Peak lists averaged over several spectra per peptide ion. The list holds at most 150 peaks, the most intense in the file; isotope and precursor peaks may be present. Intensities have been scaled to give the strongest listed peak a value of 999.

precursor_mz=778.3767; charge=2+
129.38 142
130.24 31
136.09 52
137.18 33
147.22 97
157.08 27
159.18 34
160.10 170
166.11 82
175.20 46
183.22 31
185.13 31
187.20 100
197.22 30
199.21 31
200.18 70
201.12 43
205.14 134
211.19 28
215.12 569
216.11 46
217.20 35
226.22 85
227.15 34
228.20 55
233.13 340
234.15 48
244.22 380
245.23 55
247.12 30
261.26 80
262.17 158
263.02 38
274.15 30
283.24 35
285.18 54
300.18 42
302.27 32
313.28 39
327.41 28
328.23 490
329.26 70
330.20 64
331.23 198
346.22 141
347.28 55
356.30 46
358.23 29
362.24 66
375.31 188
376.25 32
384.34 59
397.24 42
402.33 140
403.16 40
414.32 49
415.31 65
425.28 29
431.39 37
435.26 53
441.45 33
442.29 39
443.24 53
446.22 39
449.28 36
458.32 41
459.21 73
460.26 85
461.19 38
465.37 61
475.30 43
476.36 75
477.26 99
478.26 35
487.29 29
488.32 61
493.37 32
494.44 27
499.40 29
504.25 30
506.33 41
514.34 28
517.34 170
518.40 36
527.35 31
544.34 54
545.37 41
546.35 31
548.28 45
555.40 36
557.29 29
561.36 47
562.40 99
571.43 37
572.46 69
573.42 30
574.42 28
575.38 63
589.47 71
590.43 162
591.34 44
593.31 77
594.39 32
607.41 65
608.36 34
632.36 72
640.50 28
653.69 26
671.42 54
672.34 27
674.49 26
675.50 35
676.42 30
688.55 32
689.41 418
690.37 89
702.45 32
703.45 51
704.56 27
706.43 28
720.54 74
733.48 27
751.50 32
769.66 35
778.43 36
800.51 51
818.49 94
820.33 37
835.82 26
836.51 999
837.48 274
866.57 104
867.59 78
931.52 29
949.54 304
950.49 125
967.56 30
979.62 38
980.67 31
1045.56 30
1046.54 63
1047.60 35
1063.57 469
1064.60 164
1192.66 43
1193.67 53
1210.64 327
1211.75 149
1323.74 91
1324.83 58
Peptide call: MTLFNIFGDDASPK
Estimated probability: 0.99
Modified residues: none
Share of listed intensity explained: 58%
Cleavages seen: 12 of 13
Order not fixed by the main ion series: M1-T2
Labelled peaks: 147.22 y1 | 205.14 a2 | 215.12 b2-18 | 226.22 y2-18 | 233.13 b2 | 244.22 y2 | 313.28 y3-18 | 328.23 b3-18 | 331.23 y3 | 346.22 b3 | 402.33 y4 | 403.16 y4 isotope | 465.37 a4 | 493.37 b4 | 517.34 y5 | 518.40 y5 isotope | 590.43 b5-17 | 591.34 b5-17 isotope | 607.41 b5 | 608.36 b5 isotope | 632.36 y6 | 689.41 y7 | 690.37 y7 isotope | 702.45 b6-18 | 703.45 b6-17 | 704.56 b6-17 isotope | 720.54 b6 | 818.49 y8-18 | 836.51 y8 | 837.48 y8 isotope | 931.52 y9-18 | 949.54 y9 | 950.49 y9 isotope | 1045.56 y10-18 | 1046.54 y10-17 | 1047.60 y10-17 isotope | 1063.57 y10 | 1064.60 y10 isotope | 1192.66 y11-18 | 1210.64 y11 | 1211.75 y11 isotope | 1323.74 y12 | 1324.83 y12 isotope

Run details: organism=Zea mays. For these spectra the fragmentation method was HCD. Expect fragment mass errors of up to 0.5 m/z.